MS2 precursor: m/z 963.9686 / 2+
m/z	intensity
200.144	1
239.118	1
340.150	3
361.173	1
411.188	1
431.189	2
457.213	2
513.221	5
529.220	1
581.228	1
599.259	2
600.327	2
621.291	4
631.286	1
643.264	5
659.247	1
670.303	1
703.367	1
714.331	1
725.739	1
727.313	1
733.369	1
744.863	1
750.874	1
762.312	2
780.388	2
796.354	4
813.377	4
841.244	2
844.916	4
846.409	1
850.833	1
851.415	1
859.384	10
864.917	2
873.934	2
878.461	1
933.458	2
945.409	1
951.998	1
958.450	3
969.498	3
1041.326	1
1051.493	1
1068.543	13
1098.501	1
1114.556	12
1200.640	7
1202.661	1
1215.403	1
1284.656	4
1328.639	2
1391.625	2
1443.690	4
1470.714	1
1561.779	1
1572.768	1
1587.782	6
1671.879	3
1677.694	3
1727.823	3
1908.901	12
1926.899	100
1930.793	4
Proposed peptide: NINDGEAVRVPYSTATGY
Conf.: confident
Elemental formula: C83H127N23O30; Monoisotopic mass: 1925.9119 Da; Precursor mass error: +5.6 ppm; Bonds covered: 9 of 17; Precursor neutral mass: 1925.923 Da; Order not shown by the fragments: N1-D4, G5-E6, A7-V8, P11-Y12, S13-T14, G17-Y18
Assigned peaks:
1068.543,b10
1114.556,y10
859.384,y8
1587.782,b15
643.264,b6
1284.656,y12
796.354,b8-NH3
813.377,b8
844.916,b16++
621.291,int. PYSTAT
1727.823,b17-H2O
340.150,y3
958.450,y9
864.917,b17-NH3++
599.259,y6
1328.639,b12
457.213,b4
1470.714,y14
411.188,y4
361.173,int. STAT

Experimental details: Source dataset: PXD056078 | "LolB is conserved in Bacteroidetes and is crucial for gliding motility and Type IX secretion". In terms of species, the sample is from Flavobacterium johnsoniae. Proteins were proteolysed with trypsin. Measured on timsTOF Pro.